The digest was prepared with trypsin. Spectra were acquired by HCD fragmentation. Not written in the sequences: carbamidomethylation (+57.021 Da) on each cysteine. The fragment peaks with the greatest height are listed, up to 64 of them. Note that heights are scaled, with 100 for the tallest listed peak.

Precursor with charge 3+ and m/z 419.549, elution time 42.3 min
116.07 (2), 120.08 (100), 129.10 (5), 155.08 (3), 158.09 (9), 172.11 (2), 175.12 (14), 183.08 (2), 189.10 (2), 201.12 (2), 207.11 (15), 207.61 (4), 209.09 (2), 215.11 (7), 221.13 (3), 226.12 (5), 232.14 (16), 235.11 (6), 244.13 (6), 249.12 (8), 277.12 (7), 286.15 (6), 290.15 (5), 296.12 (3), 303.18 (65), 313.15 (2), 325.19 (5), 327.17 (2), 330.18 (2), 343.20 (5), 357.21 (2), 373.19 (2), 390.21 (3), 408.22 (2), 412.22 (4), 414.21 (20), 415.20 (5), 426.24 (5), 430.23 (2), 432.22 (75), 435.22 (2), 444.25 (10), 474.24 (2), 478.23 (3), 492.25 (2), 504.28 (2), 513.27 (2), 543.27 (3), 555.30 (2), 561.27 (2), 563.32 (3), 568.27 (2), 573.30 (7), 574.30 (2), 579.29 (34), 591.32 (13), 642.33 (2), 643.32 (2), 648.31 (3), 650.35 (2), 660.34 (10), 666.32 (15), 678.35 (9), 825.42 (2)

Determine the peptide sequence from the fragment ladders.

For the precursor at m/z 419.549 in charge state 3+, the neutral mass is 1255.625 Da.

y series from the C-terminal end, starting value H2O + H+ (19.018):
y1 175.12: +156.10 = R
y2 232.14: +57.02 = G
y3 303.18: +71.04 = A
y4 432.22: +129.04 = E
y5 579.29: +147.07 = F
y6 666.32: +87.03 = S
From the last y ion up to MH+: 590.31 = an unassigned stretch

Starting from a proton (1.007), the b series reads from the N-terminus:
b2 244.13: +243.12 = a gap consistent with D + K, or R + S
b3 343.20: +99.07 = V
b4 444.25: +101.05 = T
b5 591.32: +147.07 = F
b6 678.35: +87.03 = S
b7 825.42: +147.07 = F

Putting the steps together: <gap 243.12>VTFSFEAGR. This is not a full sequence.

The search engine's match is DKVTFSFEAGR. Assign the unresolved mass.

DK weighs 243.122, for the gap of 243.12.
Whole peptide: calculated 1255.620 Da, measured 1255.625.

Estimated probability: 99%
Annotation: 120.08 immonium F, 158.09 y1-NH3, 175.12 y1, 201.12 int VT, 207.11 int FS-CO, 207.61 y4-H2O++, 215.11 y2-NH3, 221.13 int TF-CO, 226.12 b2-H2O, 232.14 y2, 235.11 int FS, 244.13 b2, 249.12 int TF, 277.12 int FE, 286.15 y3-NH3, 290.15 y5++, 303.18 y3, 325.19 b3-H2O, 343.20 b3, 414.21 y4-H2O, 426.24 b4-H2O, 432.22 y4, 435.22 int VTFS, 444.25 b4, 563.32 a5, 573.30 b5-H2O, 579.29 y5, 591.32 b5, 648.31 y6-H2O, 650.35 a6, 660.34 b6-H2O, 666.32 y6, 678.35 b6, 825.42 b7